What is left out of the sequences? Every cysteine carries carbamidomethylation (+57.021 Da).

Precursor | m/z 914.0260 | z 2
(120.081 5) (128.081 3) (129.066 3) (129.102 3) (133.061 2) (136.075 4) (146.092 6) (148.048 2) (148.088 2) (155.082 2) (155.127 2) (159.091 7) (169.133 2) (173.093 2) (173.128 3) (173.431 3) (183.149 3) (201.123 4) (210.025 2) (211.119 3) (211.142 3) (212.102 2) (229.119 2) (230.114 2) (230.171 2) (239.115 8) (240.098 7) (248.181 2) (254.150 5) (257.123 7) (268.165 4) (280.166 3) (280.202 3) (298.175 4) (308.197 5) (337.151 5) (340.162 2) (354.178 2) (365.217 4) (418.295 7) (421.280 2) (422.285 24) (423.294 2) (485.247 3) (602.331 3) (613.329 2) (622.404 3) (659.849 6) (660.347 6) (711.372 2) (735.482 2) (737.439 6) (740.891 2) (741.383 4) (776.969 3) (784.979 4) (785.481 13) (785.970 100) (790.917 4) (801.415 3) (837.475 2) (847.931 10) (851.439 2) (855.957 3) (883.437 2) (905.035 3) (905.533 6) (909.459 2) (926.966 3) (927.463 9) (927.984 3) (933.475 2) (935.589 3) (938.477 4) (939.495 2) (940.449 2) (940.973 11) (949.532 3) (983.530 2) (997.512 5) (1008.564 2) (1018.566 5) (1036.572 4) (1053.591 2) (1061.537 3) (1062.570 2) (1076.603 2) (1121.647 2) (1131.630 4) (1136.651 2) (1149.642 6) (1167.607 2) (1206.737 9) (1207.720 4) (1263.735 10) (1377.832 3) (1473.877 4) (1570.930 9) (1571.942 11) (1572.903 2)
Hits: {"QQPPLGPSSSLLSLPGLK[+8.0142]": "99%"}
PTMs: a heavy SILAC label on K18 | Elemental formula: C76[13C]6H139N19[15N]2O25 | Calculated monoisotopic mass: 1826.0393 Da | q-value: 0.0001 | Species: Homo sapiens | Order not fixed by the main ion series: P4-L5, P7-S9, S10-L11, S13-L14, P15-L17
Ions assigned:
155.127 y1
422.285 y4
622.404 y6
735.482 y7
935.589 y9
1206.737 y12
1263.735 y13
1473.877 y15
737.439 y15^2
1570.930 y16
785.970 y16^2
257.123 b2
354.178 b3
776.969 y16-H2O^2
239.115 b2-H2O
240.098 b2-NH3
337.151 b3-NH3
905.035 precursor-H2O^2
155.082 internal-GP
173.128 internal-SL-CO
183.149 internal-PL-CO
201.123 internal-SL
211.142 internal-PL
268.165 internal-PLG
280.166 internal-SLP-H2O
298.175 internal-SLP
308.197 internal-PPL
365.217 internal-PPLG
1571.942 y16 iso1

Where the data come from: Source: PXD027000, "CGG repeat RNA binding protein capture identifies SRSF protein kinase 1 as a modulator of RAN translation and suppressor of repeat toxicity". Derived from Homo sapiens. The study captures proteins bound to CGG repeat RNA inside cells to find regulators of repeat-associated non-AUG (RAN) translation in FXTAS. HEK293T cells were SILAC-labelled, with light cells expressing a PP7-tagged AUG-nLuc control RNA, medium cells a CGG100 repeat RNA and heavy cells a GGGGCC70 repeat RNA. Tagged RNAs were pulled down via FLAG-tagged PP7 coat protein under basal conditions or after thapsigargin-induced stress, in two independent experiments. Conditions of this sample: strain: HEK293T; material: cells; extract: FLAG pull-down of PP7-tagged RNA. Digestion was done with trypsin. The instrument was Orbitrap Fusion, and the fragmentation method was HCD.